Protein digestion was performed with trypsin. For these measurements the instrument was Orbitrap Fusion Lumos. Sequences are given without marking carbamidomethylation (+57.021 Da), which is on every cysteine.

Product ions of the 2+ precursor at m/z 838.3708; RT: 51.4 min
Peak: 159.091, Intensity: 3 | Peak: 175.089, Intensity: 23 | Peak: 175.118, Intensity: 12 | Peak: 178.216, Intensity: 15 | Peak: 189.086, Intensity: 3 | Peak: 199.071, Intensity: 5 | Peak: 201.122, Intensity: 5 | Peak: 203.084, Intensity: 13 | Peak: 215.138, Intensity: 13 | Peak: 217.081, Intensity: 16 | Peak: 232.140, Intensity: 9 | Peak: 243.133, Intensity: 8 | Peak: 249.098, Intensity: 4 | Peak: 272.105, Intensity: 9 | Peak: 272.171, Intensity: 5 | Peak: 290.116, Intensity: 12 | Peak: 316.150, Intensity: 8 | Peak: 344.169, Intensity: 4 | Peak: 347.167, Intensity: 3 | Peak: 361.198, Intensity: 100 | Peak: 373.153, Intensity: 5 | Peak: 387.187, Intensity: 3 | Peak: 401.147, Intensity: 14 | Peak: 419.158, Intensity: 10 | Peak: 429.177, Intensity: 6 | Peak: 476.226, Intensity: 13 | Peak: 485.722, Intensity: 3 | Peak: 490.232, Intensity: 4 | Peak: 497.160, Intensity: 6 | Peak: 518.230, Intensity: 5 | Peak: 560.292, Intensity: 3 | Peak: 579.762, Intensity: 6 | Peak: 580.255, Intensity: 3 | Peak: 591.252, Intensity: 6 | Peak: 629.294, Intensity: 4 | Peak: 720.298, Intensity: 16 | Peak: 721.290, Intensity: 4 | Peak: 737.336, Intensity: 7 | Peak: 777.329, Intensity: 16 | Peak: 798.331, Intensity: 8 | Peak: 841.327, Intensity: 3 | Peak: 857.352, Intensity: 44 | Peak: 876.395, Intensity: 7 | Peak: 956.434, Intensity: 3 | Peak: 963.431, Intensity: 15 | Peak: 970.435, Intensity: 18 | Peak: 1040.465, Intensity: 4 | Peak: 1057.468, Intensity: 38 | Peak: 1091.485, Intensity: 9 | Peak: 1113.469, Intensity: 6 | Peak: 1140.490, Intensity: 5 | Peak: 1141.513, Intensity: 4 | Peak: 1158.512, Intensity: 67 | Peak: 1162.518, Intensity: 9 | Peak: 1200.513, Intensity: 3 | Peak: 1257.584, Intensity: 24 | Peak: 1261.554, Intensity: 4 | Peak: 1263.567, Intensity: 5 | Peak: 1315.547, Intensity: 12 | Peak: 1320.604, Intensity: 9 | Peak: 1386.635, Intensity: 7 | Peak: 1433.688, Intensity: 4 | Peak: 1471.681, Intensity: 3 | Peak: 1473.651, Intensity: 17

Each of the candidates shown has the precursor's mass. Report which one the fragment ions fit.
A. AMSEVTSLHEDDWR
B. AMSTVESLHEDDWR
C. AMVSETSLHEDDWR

A (AMSEVTSLHEDDWR). Matched fragment ions of the b and y series: 23 for A, 18 for B and 18 for C.

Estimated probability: 99%
Explained peaks:
175.12 y1
361.20 y2
476.23 y3
591.25 y4
720.30 y5
857.35 y6
970.44 y7
485.72 y7²⁺
1057.47 y8
1158.51 y9
579.76 y9²⁺
1257.58 y10
629.29 y10²⁺
1386.64 y11
1473.65 y12
737.34 y12²⁺
203.08 b2
290.12 b3
419.16 b4
518.23 b5
956.43 b9
1200.51 b11
1315.55 b12
344.17 y2-NH3
1140.49 y9-H2O
272.11 b3-H2O
401.15 b4-H2O
175.09 a2
490.23 a5
189.09 TS internal
199.07 SE-H2O internal
201.12 VT internal
217.08 SE internal
316.15 SEV internal
497.16 HEDD internal
159.09 immonium W